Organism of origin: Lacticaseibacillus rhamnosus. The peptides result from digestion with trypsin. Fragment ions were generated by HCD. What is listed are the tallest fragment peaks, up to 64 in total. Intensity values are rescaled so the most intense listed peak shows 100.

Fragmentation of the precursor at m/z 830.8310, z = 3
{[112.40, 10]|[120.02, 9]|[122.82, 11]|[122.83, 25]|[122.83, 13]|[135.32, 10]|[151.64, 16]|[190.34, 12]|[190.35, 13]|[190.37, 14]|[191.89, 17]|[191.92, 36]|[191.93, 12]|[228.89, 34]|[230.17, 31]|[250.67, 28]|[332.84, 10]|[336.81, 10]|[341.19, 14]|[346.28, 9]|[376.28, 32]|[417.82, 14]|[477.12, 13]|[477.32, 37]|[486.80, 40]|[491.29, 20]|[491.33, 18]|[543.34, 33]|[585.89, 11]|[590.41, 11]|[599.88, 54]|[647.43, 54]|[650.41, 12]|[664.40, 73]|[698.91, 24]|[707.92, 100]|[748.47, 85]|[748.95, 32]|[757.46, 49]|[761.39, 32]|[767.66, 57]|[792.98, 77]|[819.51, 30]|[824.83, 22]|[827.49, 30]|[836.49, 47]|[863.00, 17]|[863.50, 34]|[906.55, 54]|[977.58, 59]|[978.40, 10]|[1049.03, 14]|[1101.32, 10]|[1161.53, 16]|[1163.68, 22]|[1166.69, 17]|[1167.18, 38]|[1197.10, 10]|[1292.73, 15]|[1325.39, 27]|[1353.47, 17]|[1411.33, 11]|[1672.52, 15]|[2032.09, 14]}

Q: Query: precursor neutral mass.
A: 2489.471 Da, i.e. (m/z − 1.00728) × 3.

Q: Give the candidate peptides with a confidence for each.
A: [TMT6plex]-ANK[TMT6plex]AELIESVASATGLTK[TMT6plex]
How sure: firm

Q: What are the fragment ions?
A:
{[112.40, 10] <unassigned>|[120.02, 9] <unassigned>|[122.82, 11] <unassigned>|[122.83, 25] <unassigned>|[122.83, 13] <unassigned>|[135.32, 10] <unassigned>|[151.64, 16] <unassigned>|[190.34, 12] <unassigned>|[190.35, 13] <unassigned>|[190.37, 14] <unassigned>|[191.89, 17] <unassigned>|[191.92, 36] <unassigned>|[191.93, 12] <unassigned>|[228.89, 34] <unassigned>|[230.17, 31] <whole tag>|[250.67, 28] <unassigned>|[332.84, 10] <unassigned>|[336.81, 10] <unassigned>|[341.19, 14] <unassigned>|[346.28, 9] <unassigned>|[376.28, 32] <y1>|[417.82, 14] <unassigned>|[477.12, 13] <unassigned>|[477.32, 37] <y2>|[486.80, 40] <b5++>|[491.29, 20] <unassigned>|[491.33, 18] <unassigned>|[543.34, 33] <b6++>|[585.89, 11] <unassigned>|[590.41, 11] <y3>|[599.88, 54] <b7++>|[647.43, 54] <y4>|[650.41, 12] <unassigned>|[664.40, 73] <b8++>|[698.91, 24] <b9-H2O++>|[707.92, 100] <b9++>|[748.47, 85] <unassigned>|[748.95, 32] <unassigned>|[757.46, 49] <b10++>|[761.39, 32] <unassigned>|[767.66, 57] <unassigned>|[792.98, 77] <b11++>|[819.51, 30] <y6>|[824.83, 22] <p-H2O+++>|[827.49, 30] <b12-H2O++>|[836.49, 47] <b12++>|[863.00, 17] <b13-H2O++>|[863.50, 34] <b13-H2O++ iso1>|[906.55, 54] <y7>|[977.58, 59] <y8>|[978.40, 10] <unassigned>|[1049.03, 14] <unassigned>|[1101.32, 10] <unassigned>|[1161.53, 16] <unassigned>|[1163.68, 22] <y10>|[1166.69, 17] <unassigned>|[1167.18, 38] <unassigned>|[1197.10, 10] <unassigned>|[1292.73, 15] <y11>|[1325.39, 27] <unassigned>|[1353.47, 17] <unassigned>|[1411.33, 11] <unassigned>|[1672.52, 15] <unassigned>|[2032.09, 14] <unassigned>}

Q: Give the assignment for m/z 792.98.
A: The peak at m/z 792.98 is assigned to b11++, which represents the first 11 residues (ANKAELIESVA), charge 2+.

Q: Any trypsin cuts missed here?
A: missed=1; after K3.